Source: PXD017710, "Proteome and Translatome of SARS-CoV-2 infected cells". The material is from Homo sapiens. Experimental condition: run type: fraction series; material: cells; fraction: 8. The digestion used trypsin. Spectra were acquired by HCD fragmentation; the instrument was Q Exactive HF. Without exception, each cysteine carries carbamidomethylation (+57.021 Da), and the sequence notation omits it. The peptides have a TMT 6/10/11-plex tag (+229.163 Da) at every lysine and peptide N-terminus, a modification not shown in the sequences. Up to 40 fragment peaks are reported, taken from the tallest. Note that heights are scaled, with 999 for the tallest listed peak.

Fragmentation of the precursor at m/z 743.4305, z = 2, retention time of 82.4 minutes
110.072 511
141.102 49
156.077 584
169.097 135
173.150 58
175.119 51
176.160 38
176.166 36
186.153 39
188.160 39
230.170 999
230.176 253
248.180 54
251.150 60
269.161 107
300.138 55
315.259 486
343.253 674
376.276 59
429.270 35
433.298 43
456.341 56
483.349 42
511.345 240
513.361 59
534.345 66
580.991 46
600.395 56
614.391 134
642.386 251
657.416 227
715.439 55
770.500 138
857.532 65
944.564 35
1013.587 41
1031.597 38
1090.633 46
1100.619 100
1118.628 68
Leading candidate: ILGSGISSSSVLH
Reliability: very high, 99%
Chemical formula: C62[13C]4H113N16[15N]O21; Monoisotopic mass: 1484.8401 Da; Precursor mass error: +4.2 ppm; Intensity explained: 71%; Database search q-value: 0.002; Protein's organism: Homo sapiens; Neutral mass: 1484.846 Da; Specificity: one end was not made by the enzyme
Fragment annotation: 156.08 y(1), 269.16 y(2), 343.25 b(1), 456.34 b(2), 513.36 b(3), 600.40 b(4), 657.42 b(5), 770.50 b(6), 857.53 b(7), 944.56 b(8), 1031.60 b(9), 1118.63 b(10), 251.15 y(2)-H2O, 1013.59 b(9)-H2O, 1100.62 b(10)-H2O, 315.26 a(1), 1090.63 a(10), 110.07 imm H, 230.17 intact tag